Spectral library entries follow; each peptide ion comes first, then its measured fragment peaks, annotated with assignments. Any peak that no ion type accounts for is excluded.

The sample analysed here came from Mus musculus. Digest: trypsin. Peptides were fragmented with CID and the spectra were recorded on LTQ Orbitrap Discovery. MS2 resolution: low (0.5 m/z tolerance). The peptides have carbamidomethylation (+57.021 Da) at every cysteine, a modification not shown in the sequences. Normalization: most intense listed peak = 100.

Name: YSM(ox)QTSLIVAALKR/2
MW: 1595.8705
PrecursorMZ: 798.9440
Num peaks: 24
416.40 17 y3
487.32 31 y4
488.50 9 y4 M+1
526.30 9 b4
558.51 65 y5
559.58 8 y5 M+1
627.24 13 b5
657.55 94 y6
658.62 15 y6 M+1
714.19 9 b6
770.57 89 y7
771.57 34 y7 M+1
809.48 11 b7-18
883.59 51 y8
884.68 15 y8 M+1
922.53 15 b8-18
970.66 100 y9
971.81 38 y9 M+1
1071.73 63 y10
1072.81 20 y10 M+1
1181.56 13 b11
1182.63 11 b11 M+1
1199.71 34 y11
1200.68 17 y11 M+1
Confidence: almost certain

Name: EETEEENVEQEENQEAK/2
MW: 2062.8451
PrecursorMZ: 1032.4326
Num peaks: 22
589.41 20 y5
718.42 19 y6
729.33 9 b6-18
847.39 42 y7
848.44 22 y7 M+1
942.31 71 b8-18
943.35 39 b8-18 M+1
960.42 19 b8
961.46 10 b8 M+1
975.58 19 y8
1086.49 19 y9-18
1089.62 14 b9
1104.37 100 y9
1105.50 45 y9 M+1
1203.52 16 y10
1204.65 12 y10 M+1
1317.49 24 y11
1318.52 13 y11 M+1
1346.61 11 b11
1446.72 10 y12
1475.58 9 b12
1476.55 8 b12 M+1
Confidence: almost certain

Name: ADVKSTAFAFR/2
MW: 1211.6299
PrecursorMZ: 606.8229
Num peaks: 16
393.22 2 y3
396.31 2 b4-18
464.41 14 y8^2+
501.38 3 b5
505.05 12 y9-18^2+
513.93 100 y9^2+
540.29 6 y4
571.27 4 y10^2+
598.13 18 prec-18^2+
712.43 10 y6
713.47 3 y6 M+1
781.50 5 y7-18
799.42 49 y7
800.57 14 y7 M+1
927.54 5 y8
928.52 2 y8 M+1
Confidence: almost certain